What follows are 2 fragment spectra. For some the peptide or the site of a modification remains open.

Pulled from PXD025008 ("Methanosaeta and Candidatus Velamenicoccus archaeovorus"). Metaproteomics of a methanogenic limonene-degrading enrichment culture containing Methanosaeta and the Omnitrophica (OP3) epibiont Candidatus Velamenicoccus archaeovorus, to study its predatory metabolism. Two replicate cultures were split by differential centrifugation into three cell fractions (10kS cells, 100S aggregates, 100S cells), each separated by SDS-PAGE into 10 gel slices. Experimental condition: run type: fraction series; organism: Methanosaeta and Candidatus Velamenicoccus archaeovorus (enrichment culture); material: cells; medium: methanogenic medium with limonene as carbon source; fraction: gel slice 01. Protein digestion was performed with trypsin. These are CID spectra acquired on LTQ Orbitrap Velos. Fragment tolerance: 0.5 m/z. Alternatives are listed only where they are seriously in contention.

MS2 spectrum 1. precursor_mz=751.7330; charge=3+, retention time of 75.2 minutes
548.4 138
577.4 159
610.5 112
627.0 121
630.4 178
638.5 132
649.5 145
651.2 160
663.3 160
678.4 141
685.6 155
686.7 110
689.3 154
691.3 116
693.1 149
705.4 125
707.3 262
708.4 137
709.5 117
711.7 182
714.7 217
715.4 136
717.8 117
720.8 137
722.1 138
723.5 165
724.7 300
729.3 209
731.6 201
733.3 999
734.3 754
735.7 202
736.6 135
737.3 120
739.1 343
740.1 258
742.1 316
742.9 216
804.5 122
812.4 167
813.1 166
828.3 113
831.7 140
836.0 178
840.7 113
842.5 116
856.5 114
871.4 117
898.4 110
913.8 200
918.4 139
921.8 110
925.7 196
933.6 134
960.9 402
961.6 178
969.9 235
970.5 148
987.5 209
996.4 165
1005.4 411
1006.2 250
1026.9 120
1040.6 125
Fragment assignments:
b11++: 577.4
y6 or b6: 630.4
b15++ or y15++: 812.4
b17++: 913.8
b18-H2O++: 960.9
y9: 987.5
b19++: 1005.4
b10: 1040.6
Shortlist:
  TAEEQAPSIILIDEIDSIAPK, probability 0.60
  anything else, probability 0.40

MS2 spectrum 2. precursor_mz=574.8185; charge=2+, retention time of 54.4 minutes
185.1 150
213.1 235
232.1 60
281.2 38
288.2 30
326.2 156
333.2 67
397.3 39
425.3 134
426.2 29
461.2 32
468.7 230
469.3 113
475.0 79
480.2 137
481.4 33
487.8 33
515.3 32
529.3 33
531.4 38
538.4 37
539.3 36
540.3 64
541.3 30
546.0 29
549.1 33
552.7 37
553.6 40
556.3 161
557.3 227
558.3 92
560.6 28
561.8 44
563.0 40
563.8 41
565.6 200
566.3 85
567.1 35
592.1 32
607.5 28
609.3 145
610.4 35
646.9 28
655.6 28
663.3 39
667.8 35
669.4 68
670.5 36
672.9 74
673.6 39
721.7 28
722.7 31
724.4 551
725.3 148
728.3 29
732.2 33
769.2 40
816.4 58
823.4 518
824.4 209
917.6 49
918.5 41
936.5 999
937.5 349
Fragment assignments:
a2: 185.1
b2: 213.1
y2: 232.1
b3: 326.2
y3: 333.2
a4: 397.3
b4: 425.3
b4 13C: 426.2
y8++: 468.7
y4: 480.2
y4 13C: 481.4
b5: 540.3
b5 13C: 541.3
parent-H2O++: 565.6
y5: 609.3
y5 13C: 610.4
b6: 669.4
b6 13C: 670.5
y6: 724.4
y6 13C: 725.3
b7: 816.4
y7: 823.4
y7 13C: 824.4
b8: 917.6
y8: 936.5
y8 13C: 937.5
Shortlist:
  VIIVDEFTGR, probability 0.99